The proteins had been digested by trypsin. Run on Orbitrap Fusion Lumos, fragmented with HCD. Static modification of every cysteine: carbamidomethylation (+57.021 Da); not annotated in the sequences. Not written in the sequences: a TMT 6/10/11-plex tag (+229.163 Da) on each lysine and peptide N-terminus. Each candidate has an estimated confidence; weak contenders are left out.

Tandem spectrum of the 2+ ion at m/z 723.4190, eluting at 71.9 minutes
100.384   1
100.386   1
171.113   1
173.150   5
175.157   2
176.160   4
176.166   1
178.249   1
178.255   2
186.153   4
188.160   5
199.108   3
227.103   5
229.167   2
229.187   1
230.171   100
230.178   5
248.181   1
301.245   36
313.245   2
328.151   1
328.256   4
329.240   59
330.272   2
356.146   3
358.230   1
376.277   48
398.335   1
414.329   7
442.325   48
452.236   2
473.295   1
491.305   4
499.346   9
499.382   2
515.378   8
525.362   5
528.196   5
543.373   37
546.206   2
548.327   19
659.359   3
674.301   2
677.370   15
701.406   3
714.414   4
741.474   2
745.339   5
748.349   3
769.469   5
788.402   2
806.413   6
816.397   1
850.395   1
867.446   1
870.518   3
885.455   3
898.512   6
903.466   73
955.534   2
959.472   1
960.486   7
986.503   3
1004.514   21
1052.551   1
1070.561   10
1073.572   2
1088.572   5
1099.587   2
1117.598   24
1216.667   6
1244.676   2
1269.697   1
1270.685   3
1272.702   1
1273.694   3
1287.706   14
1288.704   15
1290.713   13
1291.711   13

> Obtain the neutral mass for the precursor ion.
In daltons, 1444.823, from (m/z − 1.00728) × 2.

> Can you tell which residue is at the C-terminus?
K, lysine.

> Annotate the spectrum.
171.11 internal TP-CO
199.11 internal TP
227.10 internal PE
230.17 intact tag
301.25 a1
328.15 internal TPE
329.24 b1
356.15 internal PEE
376.28 y1
414.33 a2
442.33 b2
452.24 y6²⁺
473.30 y2-H2O
491.31 y2
515.38 a3
525.36 b3-H2O
528.20 internal PEEGD
543.37 b3
548.33 y3
659.36 y4-H2O
677.37 y4
714.41 precursor-H2O²⁺
741.47 a5
769.47 b5
788.40 y5-H2O
806.41 y5
870.52 a6
885.46 y6-H2O
898.51 b6
903.47 y6
955.53 b7
986.50 y7-H2O
1004.51 y7
1052.55 b8-H2O
1070.56 b8
1099.59 y8-H2O
1117.60 y8

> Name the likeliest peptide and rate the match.
VLTPEEGDK
Chance of being right: 0.99